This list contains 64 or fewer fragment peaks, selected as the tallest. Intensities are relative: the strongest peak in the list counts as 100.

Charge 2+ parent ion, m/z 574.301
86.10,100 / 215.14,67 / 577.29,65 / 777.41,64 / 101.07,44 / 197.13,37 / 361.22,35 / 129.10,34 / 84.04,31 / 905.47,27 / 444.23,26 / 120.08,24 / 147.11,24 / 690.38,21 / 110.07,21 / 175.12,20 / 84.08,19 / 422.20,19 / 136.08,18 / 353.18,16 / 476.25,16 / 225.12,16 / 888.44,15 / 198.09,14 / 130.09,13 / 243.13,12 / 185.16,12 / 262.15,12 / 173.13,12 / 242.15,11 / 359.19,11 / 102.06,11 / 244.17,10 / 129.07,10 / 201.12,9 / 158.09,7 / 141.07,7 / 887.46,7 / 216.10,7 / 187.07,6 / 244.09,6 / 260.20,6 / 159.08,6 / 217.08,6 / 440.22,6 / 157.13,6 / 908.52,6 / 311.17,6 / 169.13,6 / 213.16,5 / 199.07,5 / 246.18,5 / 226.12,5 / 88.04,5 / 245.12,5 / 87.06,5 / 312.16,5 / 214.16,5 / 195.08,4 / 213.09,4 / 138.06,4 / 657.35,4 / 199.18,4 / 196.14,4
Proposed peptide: EIQSITDVSR - very high
Modifications: none
Formula: C47H82N14O19
Theoretical neutral mass: 1146.5881 Da
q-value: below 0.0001
Protein match: Solute carrier family 12 member 5b isoform X1 (slc12a5b, A0A8M3B534)
Order not shown by the fragments: E1-I2
Identified fragments: 84.04 imm E-H2O | 86.10 imm L/I | 88.04 imm D | 101.07 imm Q | 102.06 a1 | 158.09 y1-NH3 | 173.13 internal SI-CO | 175.12 y1 | 198.09 internal QS-H2O | 199.07 internal TD-H2O | 201.12 internal SI | 214.16 internal IQ-CO | 215.14 a2 | 216.10 internal QS | 217.08 internal TD | 225.12 b2-H2O | 242.15 internal IQ | 243.13 b2 | 245.12 y2-NH3 | 262.15 y2 | 353.18 b3-H2O | 361.22 y3 | 440.22 b4-H2O | 444.23 y8-H2O++ | 476.25 y4 | 577.29 y5 | 690.38 y6 | 777.41 y7 | 887.46 y8-H2O | 888.44 y8-NH3 | 905.47 y8

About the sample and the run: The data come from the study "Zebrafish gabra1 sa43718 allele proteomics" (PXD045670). In terms of species, the sample is from Danio rerio. Digestion of the proteins employed trypsin. Measurements were performed with Q Exactive as the instrument.